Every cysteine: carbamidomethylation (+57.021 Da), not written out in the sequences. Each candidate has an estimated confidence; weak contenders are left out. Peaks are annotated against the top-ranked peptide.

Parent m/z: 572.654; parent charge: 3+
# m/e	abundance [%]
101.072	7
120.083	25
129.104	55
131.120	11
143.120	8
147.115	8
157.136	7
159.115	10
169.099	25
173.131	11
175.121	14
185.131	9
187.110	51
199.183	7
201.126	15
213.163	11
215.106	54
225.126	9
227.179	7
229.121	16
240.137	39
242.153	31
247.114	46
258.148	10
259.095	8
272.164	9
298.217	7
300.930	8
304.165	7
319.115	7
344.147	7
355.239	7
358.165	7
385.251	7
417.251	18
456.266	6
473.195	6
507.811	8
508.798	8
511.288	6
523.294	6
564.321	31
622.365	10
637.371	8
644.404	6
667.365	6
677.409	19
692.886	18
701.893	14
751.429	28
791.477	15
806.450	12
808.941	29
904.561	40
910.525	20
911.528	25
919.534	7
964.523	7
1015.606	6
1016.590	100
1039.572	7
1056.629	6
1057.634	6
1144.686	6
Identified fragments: 175.121 = y1 | 304.165 = y2 | 417.251 = y3 | 564.321 = y4 | 677.409 = y5 | 806.450 = y6 | 919.534 = y7 | 1016.590 = y8 | 508.798 = y8++ | 1144.686 = y9 | 637.371 = y10++ | 701.893 = y11++ | 751.429 = y12++ | 808.941 = y13++ | 215.106 = b2 | 692.886 = y11-H2O++ | 187.110 = a2 | 201.126 = internal-VE-CO | 229.121 = internal-VE | 240.137 = internal-EK-H2O | 258.148 = internal-EK | 259.095 = internal-EE | 344.147 = internal-DVE | 358.165 = internal-VEE | 473.195 = internal-DVEE | 120.083 = imm(F)
Top candidate: VDVEEKPLELFLER
Assignment confidence: 99%
Close rivals: n/a
Calculated mass: 1714.9142 Da
Matched intensity: 53%
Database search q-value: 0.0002
From protein: YvlB/LiaX N-terminal domain-containing protein (RAK27_08825, A0AAW9JT34)

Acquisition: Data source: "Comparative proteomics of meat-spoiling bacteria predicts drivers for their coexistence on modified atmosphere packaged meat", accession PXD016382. Peptides were produced with trypsin as the protease. Peptides were fragmented with HCD and the spectra were recorded on Q Exactive HF-X.